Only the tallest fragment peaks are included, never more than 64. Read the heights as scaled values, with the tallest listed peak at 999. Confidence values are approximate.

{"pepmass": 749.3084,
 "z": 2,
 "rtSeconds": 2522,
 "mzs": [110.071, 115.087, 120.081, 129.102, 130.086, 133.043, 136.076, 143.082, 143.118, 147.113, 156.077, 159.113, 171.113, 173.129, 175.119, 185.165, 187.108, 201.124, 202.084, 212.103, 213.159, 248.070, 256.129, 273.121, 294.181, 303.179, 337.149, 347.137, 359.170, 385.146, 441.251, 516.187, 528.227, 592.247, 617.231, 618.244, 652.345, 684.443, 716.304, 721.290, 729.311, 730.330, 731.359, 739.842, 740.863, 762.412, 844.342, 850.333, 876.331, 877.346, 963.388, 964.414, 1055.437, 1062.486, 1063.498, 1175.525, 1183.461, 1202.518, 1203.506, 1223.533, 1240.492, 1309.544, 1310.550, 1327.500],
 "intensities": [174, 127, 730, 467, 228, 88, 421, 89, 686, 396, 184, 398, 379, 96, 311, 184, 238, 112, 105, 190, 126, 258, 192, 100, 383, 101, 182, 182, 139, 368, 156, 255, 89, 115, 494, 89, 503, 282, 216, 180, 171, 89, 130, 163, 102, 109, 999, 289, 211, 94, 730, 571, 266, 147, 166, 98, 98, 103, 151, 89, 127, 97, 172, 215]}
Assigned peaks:
110.071: H immonium
133.043: C(cam) immonium
136.076: Y immonium
143.118: a2+
156.077: y1+
171.113: b2+
202.084: int(SGG)
347.137: int(SC[Carbamidomethyl]V)
385.146: y4+
516.187: y5+
617.231: y6+
716.304: y7+
876.331: y8+
964.414: b10-H2O+
1183.461: y11+
1327.500: y13+
Interpretation: AVSGGYSC[Carbamidomethyl]VTMGGDH
Probability correct: 99%
Mods: carbamidomethylation on C8
Monoisotopic mass: 1496.6024 Da
Precursor error: -0.1 ppm
Backbone bonds with an ion: 8 of 14
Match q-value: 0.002
Taxon: Mus musculus
Neutral mass: 1496.602 Da
Peptide ends: one end was not made by the enzyme
Stretches of unproven order: A1-V2, S3-G4, G5-S7, G12-D14

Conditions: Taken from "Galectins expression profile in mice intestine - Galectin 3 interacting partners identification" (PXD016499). Biological source: Mus musculus. Sample conditions: strain: C57BL/6; material: jejunum enterocytes. Protein digestion was performed with trypsin. Fragmentation by HCD.